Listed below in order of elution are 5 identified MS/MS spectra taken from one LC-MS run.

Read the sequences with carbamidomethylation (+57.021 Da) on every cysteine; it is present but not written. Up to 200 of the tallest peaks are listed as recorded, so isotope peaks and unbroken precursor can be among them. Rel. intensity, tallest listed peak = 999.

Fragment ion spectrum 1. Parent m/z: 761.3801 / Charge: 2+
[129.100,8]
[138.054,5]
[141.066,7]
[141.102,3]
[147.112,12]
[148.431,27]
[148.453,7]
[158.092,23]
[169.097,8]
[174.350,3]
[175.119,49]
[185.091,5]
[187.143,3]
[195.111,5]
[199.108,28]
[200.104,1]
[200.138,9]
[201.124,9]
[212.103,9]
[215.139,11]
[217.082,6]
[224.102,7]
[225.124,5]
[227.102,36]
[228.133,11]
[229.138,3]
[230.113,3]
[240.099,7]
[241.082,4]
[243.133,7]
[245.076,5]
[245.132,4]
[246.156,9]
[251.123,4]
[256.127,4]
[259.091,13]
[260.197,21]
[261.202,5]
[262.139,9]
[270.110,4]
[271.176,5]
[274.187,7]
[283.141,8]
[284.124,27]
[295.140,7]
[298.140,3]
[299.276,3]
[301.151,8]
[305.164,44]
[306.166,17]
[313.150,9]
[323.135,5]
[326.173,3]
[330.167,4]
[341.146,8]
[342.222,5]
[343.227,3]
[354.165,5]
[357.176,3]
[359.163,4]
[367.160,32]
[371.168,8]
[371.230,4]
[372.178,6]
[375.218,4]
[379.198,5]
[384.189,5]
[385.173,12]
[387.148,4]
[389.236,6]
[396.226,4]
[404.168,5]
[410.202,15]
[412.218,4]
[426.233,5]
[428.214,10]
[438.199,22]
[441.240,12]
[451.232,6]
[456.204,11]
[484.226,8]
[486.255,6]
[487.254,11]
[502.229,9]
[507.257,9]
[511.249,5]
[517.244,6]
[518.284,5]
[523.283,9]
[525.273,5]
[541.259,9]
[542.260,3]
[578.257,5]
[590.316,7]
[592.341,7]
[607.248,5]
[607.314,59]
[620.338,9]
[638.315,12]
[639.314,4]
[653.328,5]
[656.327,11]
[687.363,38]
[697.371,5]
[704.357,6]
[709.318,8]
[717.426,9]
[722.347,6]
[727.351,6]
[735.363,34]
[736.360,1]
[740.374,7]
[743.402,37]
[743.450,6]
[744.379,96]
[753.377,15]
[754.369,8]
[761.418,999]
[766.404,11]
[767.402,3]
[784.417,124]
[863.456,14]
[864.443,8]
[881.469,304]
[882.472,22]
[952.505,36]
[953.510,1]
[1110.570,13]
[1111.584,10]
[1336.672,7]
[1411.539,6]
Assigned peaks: 881.47 is y8 | 784.42 is y7 | 687.36 is y6 | 952.51 is y9 | 284.12 is int. PEG | 158.09 is a2 | 882.47 is y8+i | 410.20 is int. PPSQ | 863.46 is y8-H2O | 1110.57 is y11 | 147.11 is y1 | 385.17 is int. PEGT | 441.24 is y8^2 | 638.32 is int. PPSQID | 766.40 is y7-H2O | 456.20 is int. PEGTA | 313.15 is int. PSQ | 507.26 is int. PPPSQ | 541.26 is int. PSQID | 212.10 is int. GTA-H2O | 523.28 is int. PPSQI | 620.34 is int. PPPSQI | 262.14 is y2 | 283.14 is b3 | 864.44 is y8-NH3 | 590.32 is y5 | 295.14 is int. PSQ-H2O | 1336.67 is y13 | 486.26 is y4-NH3 | 704.36 is y14^2 | 426.23 is int. PSQI | 379.20 is int. PPPS | 639.31 is int. PPSQID+i | 375.22 is y3 | 357.18 is int. QID | 298.14 is int. APE | 230.11 is int. GTA | 542.26 is int. PSQID+i | 767.40 is y7-H2O+i | 953.51 is y9+i
Likeliest peptide: NAPEGTAPPPSQIDK
Match probability: 99%
Mass error: -0.9 ppm
Matched intensity: 30%
Measured neutral mass: 1520.746 Da

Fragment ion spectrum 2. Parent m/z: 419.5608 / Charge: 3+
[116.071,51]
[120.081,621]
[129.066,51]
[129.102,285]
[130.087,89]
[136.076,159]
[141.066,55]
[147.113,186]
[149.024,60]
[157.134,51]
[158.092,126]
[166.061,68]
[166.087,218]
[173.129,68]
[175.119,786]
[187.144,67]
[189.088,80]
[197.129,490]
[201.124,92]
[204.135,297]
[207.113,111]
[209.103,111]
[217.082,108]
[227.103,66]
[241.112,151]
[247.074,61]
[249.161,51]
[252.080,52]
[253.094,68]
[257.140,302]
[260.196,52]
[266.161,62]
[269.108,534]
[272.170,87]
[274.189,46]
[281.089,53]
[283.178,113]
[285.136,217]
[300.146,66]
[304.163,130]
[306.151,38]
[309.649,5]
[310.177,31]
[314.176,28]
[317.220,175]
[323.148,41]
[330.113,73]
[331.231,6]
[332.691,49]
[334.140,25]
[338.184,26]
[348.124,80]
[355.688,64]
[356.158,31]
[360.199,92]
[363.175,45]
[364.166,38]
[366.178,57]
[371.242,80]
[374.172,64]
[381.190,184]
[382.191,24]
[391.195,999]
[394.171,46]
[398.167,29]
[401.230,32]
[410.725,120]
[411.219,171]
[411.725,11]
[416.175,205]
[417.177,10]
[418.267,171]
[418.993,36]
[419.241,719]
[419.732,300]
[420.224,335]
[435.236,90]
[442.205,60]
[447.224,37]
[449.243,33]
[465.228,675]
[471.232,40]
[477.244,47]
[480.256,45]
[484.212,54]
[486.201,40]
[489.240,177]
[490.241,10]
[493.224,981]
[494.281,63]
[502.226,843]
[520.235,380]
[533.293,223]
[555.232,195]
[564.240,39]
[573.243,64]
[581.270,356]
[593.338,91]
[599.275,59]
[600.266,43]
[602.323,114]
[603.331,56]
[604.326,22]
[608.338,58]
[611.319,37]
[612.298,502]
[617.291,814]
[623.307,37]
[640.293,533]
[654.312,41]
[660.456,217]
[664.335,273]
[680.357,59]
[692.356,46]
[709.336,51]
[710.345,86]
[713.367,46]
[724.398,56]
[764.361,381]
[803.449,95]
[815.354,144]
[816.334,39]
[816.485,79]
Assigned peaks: 204.14 is y2 | 129.10 is y1-H2O | 664.34 is y6 | 533.29 is y5 | 147.11 is y1 | 381.19 is b3 | 317.22 is y3 | 201.12 is y4-NH3^2 | 593.34 is b5 | 130.09 is y1-NH3 | 266.16 is b2 | 477.24 is b4-NH3 | 363.18 is b3-H2O | 364.17 is b3-NH3 | 382.19 is b3+i
Likeliest peptide: KHDIVMDTLGK
Match probability: 90%
Mass error: +0.9 ppm
Matched intensity: 11%
Protein: Coiled-coil domain-containing protein 39 (g.26357, A0A1B6ELZ2)
Residues: 644-654
Measured neutral mass: 1255.661 Da

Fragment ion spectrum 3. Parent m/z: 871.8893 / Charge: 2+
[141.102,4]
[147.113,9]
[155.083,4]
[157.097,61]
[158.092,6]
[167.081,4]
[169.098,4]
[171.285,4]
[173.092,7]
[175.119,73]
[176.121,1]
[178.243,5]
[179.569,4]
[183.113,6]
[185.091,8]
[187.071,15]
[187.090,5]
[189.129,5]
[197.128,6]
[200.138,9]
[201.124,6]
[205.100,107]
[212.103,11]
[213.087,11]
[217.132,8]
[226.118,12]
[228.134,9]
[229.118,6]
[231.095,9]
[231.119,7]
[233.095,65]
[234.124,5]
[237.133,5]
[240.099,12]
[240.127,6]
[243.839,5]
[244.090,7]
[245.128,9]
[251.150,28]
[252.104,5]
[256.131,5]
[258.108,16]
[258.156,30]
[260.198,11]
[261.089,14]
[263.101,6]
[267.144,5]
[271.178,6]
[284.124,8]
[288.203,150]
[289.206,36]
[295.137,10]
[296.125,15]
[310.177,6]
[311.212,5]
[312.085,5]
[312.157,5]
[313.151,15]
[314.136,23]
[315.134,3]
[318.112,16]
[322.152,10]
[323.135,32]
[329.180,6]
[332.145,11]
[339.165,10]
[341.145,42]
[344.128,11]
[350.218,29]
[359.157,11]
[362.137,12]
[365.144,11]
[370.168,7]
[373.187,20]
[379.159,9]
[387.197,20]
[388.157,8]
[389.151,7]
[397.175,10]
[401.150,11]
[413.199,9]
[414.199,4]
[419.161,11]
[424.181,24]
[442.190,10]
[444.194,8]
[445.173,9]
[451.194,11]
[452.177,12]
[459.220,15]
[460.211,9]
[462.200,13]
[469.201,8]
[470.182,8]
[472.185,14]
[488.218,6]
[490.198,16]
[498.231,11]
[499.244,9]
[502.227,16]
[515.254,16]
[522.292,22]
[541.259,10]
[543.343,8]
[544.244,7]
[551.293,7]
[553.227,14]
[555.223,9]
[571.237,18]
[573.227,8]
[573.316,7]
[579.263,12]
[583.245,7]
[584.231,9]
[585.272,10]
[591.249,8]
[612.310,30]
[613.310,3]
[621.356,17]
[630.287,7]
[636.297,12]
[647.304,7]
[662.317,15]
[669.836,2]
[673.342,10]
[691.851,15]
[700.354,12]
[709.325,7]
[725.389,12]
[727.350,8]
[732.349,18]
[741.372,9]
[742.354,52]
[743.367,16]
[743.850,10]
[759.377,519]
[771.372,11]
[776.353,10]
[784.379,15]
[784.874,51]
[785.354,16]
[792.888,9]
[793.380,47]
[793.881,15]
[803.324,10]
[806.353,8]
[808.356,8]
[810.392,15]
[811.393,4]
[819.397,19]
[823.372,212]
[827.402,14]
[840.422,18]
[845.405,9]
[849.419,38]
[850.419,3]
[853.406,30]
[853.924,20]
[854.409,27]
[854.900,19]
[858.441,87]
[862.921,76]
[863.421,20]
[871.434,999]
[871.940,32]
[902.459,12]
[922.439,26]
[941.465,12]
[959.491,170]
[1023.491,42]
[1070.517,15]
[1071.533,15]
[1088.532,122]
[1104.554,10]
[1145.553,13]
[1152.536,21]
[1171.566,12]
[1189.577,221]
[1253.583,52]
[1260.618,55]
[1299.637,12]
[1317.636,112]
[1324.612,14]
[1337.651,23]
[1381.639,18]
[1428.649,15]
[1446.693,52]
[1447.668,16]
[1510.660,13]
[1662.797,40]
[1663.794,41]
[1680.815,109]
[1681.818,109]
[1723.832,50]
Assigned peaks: 759.38 is y6-CH4SO | 1189.58 is y10-CH4SO | 823.37 is y6 | 959.49 is y8-CH4SO | 1088.53 is y9-CH4SO | 1317.64 is y12-CH4SO | 205.10 is a2 | 858.44 is y7-CH4SO | 175.12 is y1 | 233.10 is b2 | 1260.62 is y11-CH4SO | 1253.58 is y10 | 1023.49 is y8 | 258.16 is y2-CH4SO | 922.44 is y7 | 1152.54 is y9 | 387.20 is y3-CH4SO | 1381.64 is y12 | 490.20 is b5 | 515.25 is y4-CH4SO | 1324.61 is y11 | 472.19 is b5-H2O | 1510.66 is y13 | 462.20 is a5 | 362.14 is b3 | 579.26 is y4 | 451.19 is y3 | 401.15 is b4-H2O | 419.16 is b4 | 344.13 is b3-H2O | 322.15 is y2 | 803.32 is b8-H2O | 806.35 is y6-NH3 | 591.25 is b6 | 573.23 is b6-H2O | 158.09 is y1-NH3 | 176.12 is y1+i
Likeliest peptide: TMEGATETVPFQEM[Oxidation]R
Match probability: 99%
Mass error: -0.6 ppm
Matched intensity: 38%
Protein: DUF4795 domain-containing protein (g.27942, A0A1B6GVF0)
Residues: 116-130
Measured neutral mass: 1741.764 Da

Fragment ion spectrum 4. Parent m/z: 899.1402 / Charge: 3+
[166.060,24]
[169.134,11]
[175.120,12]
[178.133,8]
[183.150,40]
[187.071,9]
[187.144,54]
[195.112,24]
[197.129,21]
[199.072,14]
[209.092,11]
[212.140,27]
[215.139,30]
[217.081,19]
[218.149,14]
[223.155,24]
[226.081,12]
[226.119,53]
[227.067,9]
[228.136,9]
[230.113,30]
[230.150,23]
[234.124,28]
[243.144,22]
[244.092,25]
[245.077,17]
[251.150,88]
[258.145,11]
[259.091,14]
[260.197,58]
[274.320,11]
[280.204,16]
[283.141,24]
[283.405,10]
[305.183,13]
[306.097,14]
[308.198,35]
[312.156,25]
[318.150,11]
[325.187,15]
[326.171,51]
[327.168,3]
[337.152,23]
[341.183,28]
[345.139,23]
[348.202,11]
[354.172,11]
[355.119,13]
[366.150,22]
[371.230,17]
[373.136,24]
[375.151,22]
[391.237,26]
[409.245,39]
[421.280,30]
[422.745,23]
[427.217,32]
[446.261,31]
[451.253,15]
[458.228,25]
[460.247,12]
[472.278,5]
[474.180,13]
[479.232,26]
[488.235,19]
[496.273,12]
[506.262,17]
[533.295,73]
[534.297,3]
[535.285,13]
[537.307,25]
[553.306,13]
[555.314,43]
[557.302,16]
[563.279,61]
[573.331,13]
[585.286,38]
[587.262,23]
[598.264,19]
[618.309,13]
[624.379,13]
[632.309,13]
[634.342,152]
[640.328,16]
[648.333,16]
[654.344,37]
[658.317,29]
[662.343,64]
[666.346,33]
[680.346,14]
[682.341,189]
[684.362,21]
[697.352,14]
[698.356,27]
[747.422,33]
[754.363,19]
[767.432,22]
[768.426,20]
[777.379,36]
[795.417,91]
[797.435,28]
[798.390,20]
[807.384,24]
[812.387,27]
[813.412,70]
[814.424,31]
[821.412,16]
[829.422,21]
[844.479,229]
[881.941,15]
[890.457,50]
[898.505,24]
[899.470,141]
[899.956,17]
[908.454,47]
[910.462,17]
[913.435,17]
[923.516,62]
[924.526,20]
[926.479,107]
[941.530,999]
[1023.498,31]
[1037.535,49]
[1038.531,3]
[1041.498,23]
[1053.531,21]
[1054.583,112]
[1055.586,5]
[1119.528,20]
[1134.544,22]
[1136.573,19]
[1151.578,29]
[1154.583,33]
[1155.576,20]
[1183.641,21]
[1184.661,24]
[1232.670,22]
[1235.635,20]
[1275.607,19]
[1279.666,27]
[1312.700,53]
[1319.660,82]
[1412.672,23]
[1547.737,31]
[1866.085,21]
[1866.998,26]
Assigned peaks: 941.53 is y9 | 844.48 is y8 | 634.34 is y6 | 926.48 is b16^2 | 533.30 is y5 | 923.52 is y9-H2O | 260.20 is y2 | 187.14 is a2 | 1312.70 is y12 | 326.17 is b3-NH3 | 908.45 is b8-H2O | 555.31 is int. PIDTK | 409.25 is int. PPIT | 585.29 is int. PITSGE | 308.20 is int. LPP | 1154.58 is b10 | 747.42 is y7 | 427.22 is int. PIDT | 446.26 is y4 | 215.14 is b2 | 421.28 is int. LPPI | 230.11 is int. TQ | 812.39 is b7-NH3 | 212.14 is int. TK-H2O | 1867.00 is y17 | 244.09 is int. QD | 458.23 is b4 | 373.14 is int. QDE | 195.11 is int. PP | 345.14 is int. TQD | 587.26 is b5 | 422.75 is y8^2 | 230.15 is int. TK | 375.15 is int. TSGE | 243.14 is int. NK | 829.42 is b7 | 1183.64 is y11 | 197.13 is b2-H2O | 684.36 is int. PIDTKE | 924.53 is y9-H2O+i | 217.08 is int. DT | 488.24 is int. TKEE | 1136.57 is b10-H2O | 245.08 is int. DE | 371.23 is y3-H2O | 821.41 is b14^2 | 648.33 is y12-NH3^2 | 325.19 is b3-H2O | 199.07 is int. DT-H2O | 259.09 is int. EE | 474.18 is int. TQDE | 258.15 is y5-H2O^2 | 227.07 is int. DE-H2O | 187.07 is int. GE | 534.30 is y5+i
Likeliest peptide: LTQDENKPIDTKEELPPITSGELK
Match probability: 99%
Mass error: +0.9 ppm
Matched intensity: 53%
Protein: Radial spoke head protein 9 homolog (g.28612, A0A1B6FI50)
Residues: 208-231
Measured neutral mass: 2694.399 Da
Likely co-fragmented peptide: LHGGNPANFLDVGGGSSAK (2+, m/z 899.45): 218.15 is y2 | 251.15 is b2 | 305.18 is y3 | 563.28 is y7 | 662.34 is y8 | 777.38 is y9 | 890.46 is y10 | 1151.58 is y12 | 1319.66 is y14 | 1547.74 is y17

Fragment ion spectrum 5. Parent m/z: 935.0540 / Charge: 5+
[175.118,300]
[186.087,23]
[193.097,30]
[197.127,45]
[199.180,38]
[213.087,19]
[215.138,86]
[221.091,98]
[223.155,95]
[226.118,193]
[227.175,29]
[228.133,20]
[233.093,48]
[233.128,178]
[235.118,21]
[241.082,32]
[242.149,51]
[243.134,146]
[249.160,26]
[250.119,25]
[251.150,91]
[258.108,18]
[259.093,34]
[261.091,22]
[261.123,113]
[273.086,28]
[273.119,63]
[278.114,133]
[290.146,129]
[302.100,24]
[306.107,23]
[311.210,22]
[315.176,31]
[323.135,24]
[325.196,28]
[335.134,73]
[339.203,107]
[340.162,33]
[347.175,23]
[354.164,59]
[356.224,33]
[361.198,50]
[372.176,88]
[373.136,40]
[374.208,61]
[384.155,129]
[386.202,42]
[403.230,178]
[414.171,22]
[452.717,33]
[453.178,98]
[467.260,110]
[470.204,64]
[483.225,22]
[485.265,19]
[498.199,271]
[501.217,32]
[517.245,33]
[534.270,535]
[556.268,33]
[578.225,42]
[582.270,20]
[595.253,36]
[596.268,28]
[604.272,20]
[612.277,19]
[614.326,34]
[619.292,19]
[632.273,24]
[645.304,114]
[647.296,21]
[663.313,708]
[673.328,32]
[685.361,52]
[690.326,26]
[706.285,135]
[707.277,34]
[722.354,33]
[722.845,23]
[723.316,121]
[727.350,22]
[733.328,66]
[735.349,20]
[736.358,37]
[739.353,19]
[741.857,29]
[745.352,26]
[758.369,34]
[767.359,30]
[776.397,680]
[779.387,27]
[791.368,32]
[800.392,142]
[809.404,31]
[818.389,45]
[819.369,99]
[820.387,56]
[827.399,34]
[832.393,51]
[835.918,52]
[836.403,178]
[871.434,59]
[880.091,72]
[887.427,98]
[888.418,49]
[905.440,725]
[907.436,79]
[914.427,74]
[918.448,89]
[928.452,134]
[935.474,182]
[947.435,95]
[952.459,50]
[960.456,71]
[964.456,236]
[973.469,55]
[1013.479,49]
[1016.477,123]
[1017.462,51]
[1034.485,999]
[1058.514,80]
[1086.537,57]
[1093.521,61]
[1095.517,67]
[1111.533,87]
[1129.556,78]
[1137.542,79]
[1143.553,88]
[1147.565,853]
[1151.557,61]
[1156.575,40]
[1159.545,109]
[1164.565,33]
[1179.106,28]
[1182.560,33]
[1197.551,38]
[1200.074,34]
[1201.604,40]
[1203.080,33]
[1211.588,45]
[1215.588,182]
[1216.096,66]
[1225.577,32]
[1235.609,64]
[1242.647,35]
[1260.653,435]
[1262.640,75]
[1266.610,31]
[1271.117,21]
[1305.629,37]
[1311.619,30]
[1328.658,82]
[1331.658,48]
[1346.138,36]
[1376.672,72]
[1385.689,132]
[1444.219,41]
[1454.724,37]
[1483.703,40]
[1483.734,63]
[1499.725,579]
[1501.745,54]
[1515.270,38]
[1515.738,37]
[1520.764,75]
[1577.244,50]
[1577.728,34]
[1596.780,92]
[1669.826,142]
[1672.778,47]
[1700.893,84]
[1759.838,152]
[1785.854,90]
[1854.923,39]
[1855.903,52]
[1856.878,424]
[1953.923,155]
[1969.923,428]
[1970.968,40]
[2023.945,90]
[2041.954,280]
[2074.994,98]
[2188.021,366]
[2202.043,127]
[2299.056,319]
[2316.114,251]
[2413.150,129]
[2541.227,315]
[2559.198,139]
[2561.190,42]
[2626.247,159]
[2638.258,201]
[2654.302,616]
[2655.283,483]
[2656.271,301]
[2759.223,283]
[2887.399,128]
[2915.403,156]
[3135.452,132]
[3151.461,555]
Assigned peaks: 1034.49 is y8 | 1147.57 is y9 | 905.44 is y7 | 663.31 is y5 | 776.40 is y6 | 1499.73 is b39^3 | 3151.46 is b28 | 534.27 is y4 | 1260.65 is y10 | 175.12 is y1 | 498.20 is b4 | 964.46 is b8 | 226.12 is int. PQ | 403.23 is y3 | 233.13 is int. PY-CO | 836.40 is b7 | 243.13 is int. LE | 706.29 is b6-NH3 | 278.11 is int. YN | 290.15 is y2 | 384.16 is b3 | 1016.48 is y8-H2O | 723.32 is b6 | 645.30 is y5-H2O | 261.12 is int. PY | 467.26 is int. PQLQ | 339.20 is int. PQL | 819.37 is b7-NH3 | 221.09 is b2 | 887.43 is y7-H2O | 223.16 is int. HI-CO | 947.44 is b8-NH3 | 251.15 is int. HI | 372.18 is int. LEE | 1111.53 is b9 | 215.14 is int. LE-CO | 1129.56 is y9-H2O | 1520.76 is y12 | 335.13 is int. GYN | 470.20 is a4 | 273.12 is y2-NH3 | 1093.52 is b9-H2O | 374.21 is int. PYL | 354.16 is int. LEE-H2O | 1501.75 is y25-NH3^2 | 1017.46 is y8-NH3 | 242.15 is int. QL | 888.42 is y7-NH3 | 233.09 is int. EM-CO | 818.39 is b7-H2O | 197.13 is int. VP | 386.20 is y3-NH3 | 578.23 is b5-NH3 | 1483.70 is b26^2 | 199.18 is int. LL-CO | 595.25 is b5 | 1242.65 is y10-H2O | 259.09 is int. EE | 614.33 is int. PQLQF | 340.16 is int. NPQ | 1182.56 is b10 | 517.25 is y4-NH3 | 241.08 is int. EE-H2O | 501.22 is int. EELE | 809.40 is y13-NH3^2 | 193.10 is a2 | 227.18 is int. LL | 325.20 is int. PAR | 250.12 is int. YN-CO | 186.09 is int. AN | 414.17 is int. NNAN | 261.09 is int. EM | 235.12 is int. PH | 228.13 is int. IN | 258.11 is int. GEA
Likeliest peptide: YGYNPQLQFANGEAVPARPHNYHINNANPYLLEELEMLDR
Match probability: 90%
Mass error: -1.4 ppm
Matched intensity: 51%
Protein: Hemocyanin/hexamerin middle domain-containing protein (g.21749, A0A1B6FNL6)
Residues: 312-351
Measured neutral mass: 4670.234 Da

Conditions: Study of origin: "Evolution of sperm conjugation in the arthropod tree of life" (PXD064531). The study traces how sperm conjugation evolved across arthropods and uses comparative proteomics of spermatostyles (sperm conjugate structures) from true bugs to test for molecular convergence with beetles. Spermatostyles pooled from several males were prepared in two replicate samples per species, each split into four gel slices. Recorded for this sample: organism: Cuerna striata; material: spermatostyles (pooled from several males); extract: SDS-PAGE gel slice, in-gel tryptic digest; fraction: gel slice 2. Digestion: trypsin. Instrument: Orbitrap Fusion Lumos.